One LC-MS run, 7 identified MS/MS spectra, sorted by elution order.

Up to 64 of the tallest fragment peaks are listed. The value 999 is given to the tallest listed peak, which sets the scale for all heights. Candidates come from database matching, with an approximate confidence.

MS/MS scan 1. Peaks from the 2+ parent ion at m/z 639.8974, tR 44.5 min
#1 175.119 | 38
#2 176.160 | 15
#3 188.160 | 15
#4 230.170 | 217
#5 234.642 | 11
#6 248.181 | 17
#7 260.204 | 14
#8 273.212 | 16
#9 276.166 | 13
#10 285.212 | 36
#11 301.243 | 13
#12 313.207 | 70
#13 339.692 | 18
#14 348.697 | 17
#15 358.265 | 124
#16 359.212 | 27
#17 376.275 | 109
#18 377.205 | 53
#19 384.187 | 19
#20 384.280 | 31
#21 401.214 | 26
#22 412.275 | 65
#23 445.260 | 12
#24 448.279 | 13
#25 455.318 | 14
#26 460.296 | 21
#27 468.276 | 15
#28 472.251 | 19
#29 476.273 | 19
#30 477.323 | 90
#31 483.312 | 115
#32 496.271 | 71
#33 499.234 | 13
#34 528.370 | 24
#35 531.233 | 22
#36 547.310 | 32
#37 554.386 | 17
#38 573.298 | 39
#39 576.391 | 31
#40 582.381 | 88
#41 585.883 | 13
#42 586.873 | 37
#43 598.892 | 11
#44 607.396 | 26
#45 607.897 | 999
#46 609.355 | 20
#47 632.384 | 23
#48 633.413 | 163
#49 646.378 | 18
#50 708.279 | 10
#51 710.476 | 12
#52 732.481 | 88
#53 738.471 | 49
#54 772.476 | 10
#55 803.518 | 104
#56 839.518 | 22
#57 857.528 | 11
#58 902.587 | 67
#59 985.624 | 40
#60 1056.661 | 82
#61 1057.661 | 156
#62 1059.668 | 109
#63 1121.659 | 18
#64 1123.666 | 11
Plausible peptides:
- [TMT6plex]-M[Oxidation]VAVGVTK[TMT6plex] 99%
Calculated monoisotopic mass: 1277.7783 Da | Share of listed intensity explained: 67% | Species: Drosophila melanogaster | Observed mass: 1277.780 Da
Assigned peaks: 376.28: y(1) | 477.32: y(2) | 576.39: y(3) | 633.41: y(4) | 732.48: y(5) | 803.52: y(6) | 902.59: y(7) | 377.21: b(1) | 476.27: b(2) | 547.31: b(3) | 646.38: b(4) | 358.27: y(1)-H2O | 460.30: y(2)-NH3 | 412.28: b(2)-CH4SO | 483.31: b(3)-CH4SO | 582.38: b(4)-CH4SO | 738.47: b(6)-CH4SO | 839.52: b(7)-CH4SO | 448.28: a(2) | 607.90: parent-CH4SO²⁺ | 230.17: cleaved tag

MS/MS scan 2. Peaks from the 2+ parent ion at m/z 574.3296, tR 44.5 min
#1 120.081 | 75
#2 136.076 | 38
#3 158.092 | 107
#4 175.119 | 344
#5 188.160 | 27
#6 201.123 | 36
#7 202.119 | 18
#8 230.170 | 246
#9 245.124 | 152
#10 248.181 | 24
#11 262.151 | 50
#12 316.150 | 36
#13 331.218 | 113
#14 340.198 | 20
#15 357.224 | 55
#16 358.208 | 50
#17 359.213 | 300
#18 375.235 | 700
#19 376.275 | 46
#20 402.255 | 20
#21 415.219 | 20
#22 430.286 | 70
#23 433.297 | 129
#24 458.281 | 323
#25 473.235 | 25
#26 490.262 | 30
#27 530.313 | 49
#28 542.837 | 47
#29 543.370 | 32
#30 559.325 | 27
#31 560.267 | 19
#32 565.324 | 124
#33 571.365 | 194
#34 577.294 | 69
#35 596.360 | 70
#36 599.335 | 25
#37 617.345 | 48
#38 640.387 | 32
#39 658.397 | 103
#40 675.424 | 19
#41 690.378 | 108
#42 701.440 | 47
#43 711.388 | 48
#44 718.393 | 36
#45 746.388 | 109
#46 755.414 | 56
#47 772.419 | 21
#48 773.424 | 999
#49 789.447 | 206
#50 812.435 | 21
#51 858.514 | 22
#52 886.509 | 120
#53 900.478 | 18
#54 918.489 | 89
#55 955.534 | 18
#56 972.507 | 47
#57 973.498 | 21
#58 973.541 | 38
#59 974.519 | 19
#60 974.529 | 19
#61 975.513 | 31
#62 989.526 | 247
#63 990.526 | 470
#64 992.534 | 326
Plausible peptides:
- [TMT6plex]-EVISDLSR 99%
Calculated monoisotopic mass: 1146.6447 Da | Share of listed intensity explained: 68% | Species: Drosophila melanogaster | Observed mass: 1146.645 Da
Assigned peaks: 175.12: y(1) | 262.15: y(2) | 375.24: y(3) | 490.26: y(4) | 577.29: y(5) | 690.38: y(6) | 789.45: y(7) | 359.21: b(1) | 458.28: b(2) | 571.37: b(3) | 658.40: b(4) | 773.42: b(5) | 886.51: b(6) | 973.54: b(7) | 158.09: y(1)-NH3 | 245.12: y(2)-NH3 | 357.22: y(3)-H2O | 358.21: y(3)-NH3 | 473.24: y(4)-NH3 | 560.27: y(5)-NH3 | 772.42: y(7)-NH3 | 640.39: b(4)-H2O | 755.41: b(5)-H2O | 955.53: b(7)-H2O | 331.22: a(1) | 430.29: a(2) | 543.37: a(3) | 858.51: a(6) | 565.32: parent-H2O²⁺ | 201.12: IS internal | 316.15: ISD internal | 415.22: VISD internal | 230.17: cleaved tag

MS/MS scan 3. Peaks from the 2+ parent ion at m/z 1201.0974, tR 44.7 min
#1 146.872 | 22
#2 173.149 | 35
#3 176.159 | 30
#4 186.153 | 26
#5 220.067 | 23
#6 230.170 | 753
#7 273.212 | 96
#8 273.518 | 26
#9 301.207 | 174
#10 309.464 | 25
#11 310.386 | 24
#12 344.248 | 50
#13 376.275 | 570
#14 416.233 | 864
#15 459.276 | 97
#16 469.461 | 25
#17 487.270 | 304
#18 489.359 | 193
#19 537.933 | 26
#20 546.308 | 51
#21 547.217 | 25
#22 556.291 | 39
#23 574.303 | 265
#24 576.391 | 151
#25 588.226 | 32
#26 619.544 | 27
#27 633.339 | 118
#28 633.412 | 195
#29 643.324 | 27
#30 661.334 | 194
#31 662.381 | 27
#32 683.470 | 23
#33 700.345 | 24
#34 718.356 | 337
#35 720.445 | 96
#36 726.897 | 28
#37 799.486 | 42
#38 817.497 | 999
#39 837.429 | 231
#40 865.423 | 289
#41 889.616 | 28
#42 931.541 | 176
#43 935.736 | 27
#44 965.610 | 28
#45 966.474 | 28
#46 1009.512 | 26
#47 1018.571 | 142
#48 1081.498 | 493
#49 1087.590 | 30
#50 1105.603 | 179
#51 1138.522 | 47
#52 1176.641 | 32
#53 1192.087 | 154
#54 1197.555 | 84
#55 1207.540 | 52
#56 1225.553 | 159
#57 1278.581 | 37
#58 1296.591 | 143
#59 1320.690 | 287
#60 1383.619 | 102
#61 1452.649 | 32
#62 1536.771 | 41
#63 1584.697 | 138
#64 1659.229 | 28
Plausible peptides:
- [TMT6plex]-ADASSGFTDGSASSNPSGSLK[TMT6plex] 99%
Calculated monoisotopic mass: 2400.1811 Da | Share of listed intensity explained: 93% | Species: Drosophila melanogaster | Observed mass: 2400.180 Da
Assigned peaks: 376.28: y(1) | 489.36: y(2) | 576.39: y(3) | 633.41: y(4) | 720.45: y(5) | 817.50: y(6) | 931.54: y(7) | 1018.57: y(8) | 1105.60: y(9) | 1176.64: y(10) | 1320.69: y(12) | 1536.77: y(14) | 301.21: b(1) | 416.23: b(2) | 487.27: b(3) | 574.30: b(4) | 661.33: b(5) | 718.36: b(6) | 865.42: b(7) | 966.47: b(8) | 1081.50: b(9) | 1138.52: b(10) | 1225.55: b(11) | 1296.59: b(12) | 1383.62: b(13) | 1584.70: b(15) | 799.49: y(6)-H2O | 1087.59: y(9)-H2O | 556.29: b(4)-H2O | 643.32: b(5)-H2O | 700.35: b(6)-H2O | 1207.54: b(11)-H2O | 1278.58: b(12)-H2O | 1452.65: b(14)-H2O | 273.21: a(1) | 459.28: a(3) | 546.31: a(4) | 633.34: a(5) | 837.43: a(7) | 1197.56: a(11) | 1192.09: parent-H2O²⁺ | 230.17: cleaved tag

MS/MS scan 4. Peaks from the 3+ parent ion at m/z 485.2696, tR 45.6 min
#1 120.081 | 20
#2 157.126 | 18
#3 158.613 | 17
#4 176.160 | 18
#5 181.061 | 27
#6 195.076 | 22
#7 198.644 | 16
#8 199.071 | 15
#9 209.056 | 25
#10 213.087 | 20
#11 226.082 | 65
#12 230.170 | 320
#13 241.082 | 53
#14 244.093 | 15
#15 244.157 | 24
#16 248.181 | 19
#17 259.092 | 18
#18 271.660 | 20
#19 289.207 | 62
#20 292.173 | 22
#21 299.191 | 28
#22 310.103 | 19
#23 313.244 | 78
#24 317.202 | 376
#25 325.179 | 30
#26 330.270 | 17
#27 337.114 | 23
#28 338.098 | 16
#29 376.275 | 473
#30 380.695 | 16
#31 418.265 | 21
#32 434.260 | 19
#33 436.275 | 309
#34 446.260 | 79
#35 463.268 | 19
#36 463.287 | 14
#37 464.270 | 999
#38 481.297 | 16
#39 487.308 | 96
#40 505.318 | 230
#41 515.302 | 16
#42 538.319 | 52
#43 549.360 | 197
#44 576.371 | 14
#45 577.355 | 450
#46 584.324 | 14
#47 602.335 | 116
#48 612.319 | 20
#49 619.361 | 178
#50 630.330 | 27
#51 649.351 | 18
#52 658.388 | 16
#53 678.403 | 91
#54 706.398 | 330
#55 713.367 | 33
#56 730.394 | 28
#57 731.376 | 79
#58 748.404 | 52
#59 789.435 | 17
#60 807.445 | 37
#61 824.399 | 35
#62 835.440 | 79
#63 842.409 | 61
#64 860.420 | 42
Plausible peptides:
- [TMT6plex]-SFIEENEK[TMT6plex] 99%
Calculated monoisotopic mass: 1452.7866 Da | Share of listed intensity explained: 85% | Observed mass: 1452.787 Da
Assigned peaks: 376.28: y(1) | 505.32: y(2) | 619.36: y(3) | 748.40: y(4) | 317.20: b(1) | 464.27: b(2) | 577.36: b(3) | 706.40: b(4) | 835.44: b(5) | 487.31: y(2)-H2O | 244.16: y(2)-H2O²⁺ | 602.34: y(3)-NH3 | 730.39: y(4)-H2O | 731.38: y(4)-NH3 | 860.42: y(5)-NH3 | 446.26: b(2)-H2O | 289.21: a(1) | 436.28: a(2) | 549.36: a(3) | 678.40: a(4) | 807.45: a(5) | 226.08: EN-H2O internal | 241.08: EE-H2O internal | 244.09: EN internal | 259.09: EE internal | 120.08: imm(F) | 230.17: cleaved tag

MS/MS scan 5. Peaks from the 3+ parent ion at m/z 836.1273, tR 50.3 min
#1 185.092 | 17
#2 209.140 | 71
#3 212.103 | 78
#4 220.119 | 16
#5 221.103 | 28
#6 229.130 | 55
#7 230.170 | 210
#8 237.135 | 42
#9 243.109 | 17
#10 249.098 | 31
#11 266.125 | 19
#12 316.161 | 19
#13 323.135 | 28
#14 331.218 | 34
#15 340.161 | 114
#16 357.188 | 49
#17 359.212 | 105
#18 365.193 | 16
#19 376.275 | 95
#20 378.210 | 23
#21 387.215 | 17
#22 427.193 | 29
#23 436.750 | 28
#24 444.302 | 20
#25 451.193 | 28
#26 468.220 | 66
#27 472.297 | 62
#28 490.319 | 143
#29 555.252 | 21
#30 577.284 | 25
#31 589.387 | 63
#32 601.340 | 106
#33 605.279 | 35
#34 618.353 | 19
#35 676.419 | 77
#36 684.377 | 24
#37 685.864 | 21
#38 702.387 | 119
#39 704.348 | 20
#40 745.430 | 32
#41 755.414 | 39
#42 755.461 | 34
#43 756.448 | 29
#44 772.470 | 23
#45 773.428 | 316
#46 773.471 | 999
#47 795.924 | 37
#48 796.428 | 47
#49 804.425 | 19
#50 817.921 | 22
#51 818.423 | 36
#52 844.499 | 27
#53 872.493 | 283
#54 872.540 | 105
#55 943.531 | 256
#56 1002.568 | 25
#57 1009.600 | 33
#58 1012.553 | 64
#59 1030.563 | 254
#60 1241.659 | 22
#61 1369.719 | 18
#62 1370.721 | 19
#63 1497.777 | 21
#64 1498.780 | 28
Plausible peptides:
- [TMT6plex]-EIETAVASPNQQHVPSVNK[TMT6plex] 99%
Calculated monoisotopic mass: 2505.3593 Da | Share of listed intensity explained: 89% | Observed mass: 2505.360 Da
Assigned peaks: 376.28: y(1) | 490.32: y(2) | 589.39: y(3) | 676.42: y(4) | 773.47: y(5) | 872.54: y(6) | 1009.60: y(7) | 359.21: b(1) | 472.30: b(2) | 601.34: b(3) | 702.39: b(4) | 773.43: b(5) | 872.49: b(6) | 943.53: b(7) | 1030.56: b(8) | 1241.66: b(10) | 1369.72: b(11) | 1497.78: b(12) | 817.92: b(13)²⁺ | 755.46: y(5)-H2O | 756.45: y(5)-NH3 | 684.38: b(4)-H2O | 755.41: b(5)-H2O | 1012.55: b(8)-H2O | 331.22: a(1) | 444.30: a(2) | 745.43: a(5) | 844.50: a(6) | 1002.57: a(8) | 185.09: SP internal | 209.14: HV-CO internal | 212.10: PN internal | 237.14: HV internal | 243.11: NQ internal | 266.13: QH internal | 340.16: PNQ internal | 365.19: QHV internal | 427.19: SPNQ internal | 468.22: PNQQ internal | 605.28: PNQQH internal | 704.35: PNQQHV internal | 230.17: cleaved tag | 818.42: b(13)²⁺ isotope | 1370.72: b(11) isotope | 1498.78: b(12) isotope

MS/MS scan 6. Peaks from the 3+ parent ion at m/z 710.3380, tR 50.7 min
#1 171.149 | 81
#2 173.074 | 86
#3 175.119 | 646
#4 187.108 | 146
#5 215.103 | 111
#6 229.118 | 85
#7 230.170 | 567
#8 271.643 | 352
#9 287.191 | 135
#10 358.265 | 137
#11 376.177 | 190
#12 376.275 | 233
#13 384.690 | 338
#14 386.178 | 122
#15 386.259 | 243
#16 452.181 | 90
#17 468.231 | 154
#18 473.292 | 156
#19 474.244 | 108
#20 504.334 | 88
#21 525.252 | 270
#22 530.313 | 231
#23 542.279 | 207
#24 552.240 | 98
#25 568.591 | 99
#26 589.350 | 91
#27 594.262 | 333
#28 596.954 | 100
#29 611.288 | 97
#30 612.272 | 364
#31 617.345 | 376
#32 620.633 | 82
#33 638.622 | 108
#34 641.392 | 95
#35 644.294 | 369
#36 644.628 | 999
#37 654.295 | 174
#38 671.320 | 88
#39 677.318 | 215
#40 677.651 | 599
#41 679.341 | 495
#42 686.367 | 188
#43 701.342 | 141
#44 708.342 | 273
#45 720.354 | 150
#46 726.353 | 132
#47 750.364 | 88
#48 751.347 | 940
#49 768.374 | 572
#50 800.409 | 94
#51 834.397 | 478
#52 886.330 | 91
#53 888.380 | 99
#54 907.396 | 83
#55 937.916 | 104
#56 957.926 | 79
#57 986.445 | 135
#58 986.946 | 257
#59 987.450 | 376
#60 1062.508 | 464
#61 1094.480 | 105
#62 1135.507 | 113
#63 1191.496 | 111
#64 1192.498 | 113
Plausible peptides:
- [+229.1629]-GVSGSCNIDVVCPEGNGHR 90%
Species: Lysobacter enzymogenes | Observed mass: 2127.992 Da
Assigned peaks: 175.12: y(1) | 287.19: b(1) | 386.26: b(2) | 473.29: b(3) | 530.31: b(4) | 617.35: b(5) | 720.35: b(6) | 834.40: b(7) | 1062.51: b(9) | 525.25: y(10)-H2O²⁺ | 358.27: a(2) | 589.35: a(5) | 230.17: cleaved tag

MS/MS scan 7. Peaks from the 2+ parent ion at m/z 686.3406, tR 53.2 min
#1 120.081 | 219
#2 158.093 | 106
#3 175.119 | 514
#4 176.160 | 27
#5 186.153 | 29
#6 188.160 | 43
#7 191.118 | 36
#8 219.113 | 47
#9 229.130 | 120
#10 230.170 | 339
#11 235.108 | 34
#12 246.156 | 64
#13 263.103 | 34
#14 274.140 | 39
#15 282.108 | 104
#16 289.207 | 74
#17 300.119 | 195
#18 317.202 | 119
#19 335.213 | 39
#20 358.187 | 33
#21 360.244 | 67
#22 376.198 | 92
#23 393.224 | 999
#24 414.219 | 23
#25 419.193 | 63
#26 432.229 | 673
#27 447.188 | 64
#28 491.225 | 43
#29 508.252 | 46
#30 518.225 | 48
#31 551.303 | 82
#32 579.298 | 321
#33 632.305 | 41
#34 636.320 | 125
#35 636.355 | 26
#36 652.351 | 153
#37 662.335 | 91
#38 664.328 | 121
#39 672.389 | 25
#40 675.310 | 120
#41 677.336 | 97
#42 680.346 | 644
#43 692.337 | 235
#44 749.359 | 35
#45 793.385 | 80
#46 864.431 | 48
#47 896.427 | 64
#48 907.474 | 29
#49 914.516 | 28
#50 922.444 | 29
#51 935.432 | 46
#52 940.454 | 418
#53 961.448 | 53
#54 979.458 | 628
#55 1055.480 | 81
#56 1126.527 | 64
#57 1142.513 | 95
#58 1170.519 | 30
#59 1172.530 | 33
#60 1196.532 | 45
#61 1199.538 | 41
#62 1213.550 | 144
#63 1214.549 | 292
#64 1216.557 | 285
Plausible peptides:
- [TMT6plex]-SDFTPSDFAR 99%
Calculated monoisotopic mass: 1370.6669 Da | Share of listed intensity explained: 79% | Observed mass: 1370.667 Da
Assigned peaks: 175.12: y(1) | 246.16: y(2) | 393.22: y(3) | 508.25: y(4) | 692.34: y(6) | 793.39: y(7) | 940.45: y(8) | 1055.48: y(9) | 317.20: b(1) | 432.23: b(2) | 579.30: b(3) | 680.35: b(4) | 864.43: b(6) | 979.46: b(7) | 1126.53: b(8) | 158.09: y(1)-NH3 | 229.13: y(2)-NH3 | 376.20: y(3)-NH3 | 491.23: y(4)-NH3 | 675.31: y(6)-NH3 | 922.44: y(8)-H2O | 414.22: b(2)-H2O | 662.34: b(4)-H2O | 961.45: b(7)-H2O | 289.21: a(1) | 551.30: a(3) | 652.35: a(4) | 677.34: parent-H2O²⁺ | 191.12: FA-CO internal | 219.11: FA internal | 235.11: DF-CO internal | 263.10: DF internal | 282.11: PSD-H2O internal | 300.12: PSD internal | 447.19: PSDF internal | 518.23: PSDFA internal | 120.08: imm(F) | 230.17: cleaved tag

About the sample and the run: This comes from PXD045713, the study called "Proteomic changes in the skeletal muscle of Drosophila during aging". Taxon: Drosophila melanogaster. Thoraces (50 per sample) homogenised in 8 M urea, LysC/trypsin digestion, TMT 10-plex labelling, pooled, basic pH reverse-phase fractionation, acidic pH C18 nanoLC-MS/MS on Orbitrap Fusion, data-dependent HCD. Sample conditions: run type: fraction series; strain: w1118; material: thorax (skeletal muscle), male; mixed conditions: age 1 week and 8 weeks; fraction: 10. Protease: trypsin. Tandem mass spectra were obtained on Orbitrap Fusion by means of HCD fragmentation.